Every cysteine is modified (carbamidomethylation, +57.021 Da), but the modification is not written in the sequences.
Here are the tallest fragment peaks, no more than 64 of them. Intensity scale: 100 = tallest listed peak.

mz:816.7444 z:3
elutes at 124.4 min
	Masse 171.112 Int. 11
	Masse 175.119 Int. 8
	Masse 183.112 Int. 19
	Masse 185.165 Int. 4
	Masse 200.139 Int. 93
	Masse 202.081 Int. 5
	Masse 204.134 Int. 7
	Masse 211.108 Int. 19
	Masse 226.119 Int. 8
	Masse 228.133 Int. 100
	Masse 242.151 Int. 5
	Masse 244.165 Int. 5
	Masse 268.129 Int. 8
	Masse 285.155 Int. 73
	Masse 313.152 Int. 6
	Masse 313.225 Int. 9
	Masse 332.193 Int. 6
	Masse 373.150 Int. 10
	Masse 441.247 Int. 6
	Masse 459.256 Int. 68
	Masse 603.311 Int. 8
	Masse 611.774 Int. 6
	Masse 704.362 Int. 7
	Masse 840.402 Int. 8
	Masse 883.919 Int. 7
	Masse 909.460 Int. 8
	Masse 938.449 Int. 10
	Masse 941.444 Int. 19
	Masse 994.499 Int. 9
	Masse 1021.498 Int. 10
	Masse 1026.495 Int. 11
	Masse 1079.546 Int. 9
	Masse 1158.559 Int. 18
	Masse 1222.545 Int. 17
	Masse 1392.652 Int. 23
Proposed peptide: NLGLGINSTSVGLHM[+15.9949]SFTGSPGTGK
Chance of being right: 90%
Modified residues: oxidation on M15 | Elemental formula: C104H170N30O36S | Precursor error: -0.0 ppm | Cleavages seen: 11 of 24 | Measured neutral mass: 2447.211 Da | Order not fixed by the main ion series: N1-L2, L4-N7, T9-V11, G12-L13, H14-M15, S16-F17, G19-S20, P21-T23, G24-K25
Fragment matches: 204.134 = y2; 459.256 = y5; 603.311 = y7; 704.362 = y8; 938.449 = y10; 1222.545 = y12; 611.774 = y12^2; 1392.652 = y14; 840.402 = y17^2; 883.919 = y18^2; 228.133 = b2; 285.155 = b3; 441.247 = y5-H2O; 1021.498 = y11-CH4SO; 211.108 = b2-NH3; 268.129 = b3-NH3; 200.139 = a2; 171.112 = int LG; 202.081 = int NS

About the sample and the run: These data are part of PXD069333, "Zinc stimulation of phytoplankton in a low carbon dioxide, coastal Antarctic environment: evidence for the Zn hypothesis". Shipboard incubation experiments with natural coastal Antarctic phytoplankton communities tested whether zinc, iron and vitamin B12 limit growth. Seawater was amended with iron, zinc, B12, combinations, or the iron chelator desferrioxamine B, and the biomass was analysed by metaproteomics to detect zinc and iron stress proteins. Experimental condition: organism: marine phytoplankton community (marine metagenome); material: seawater particulate biomass on GFF filter; setting: coastal Antarctic surface ocean, shipboard incubation; treatment: iron + zinc. The sample was digested using trypsin. Run on Orbitrap Fusion.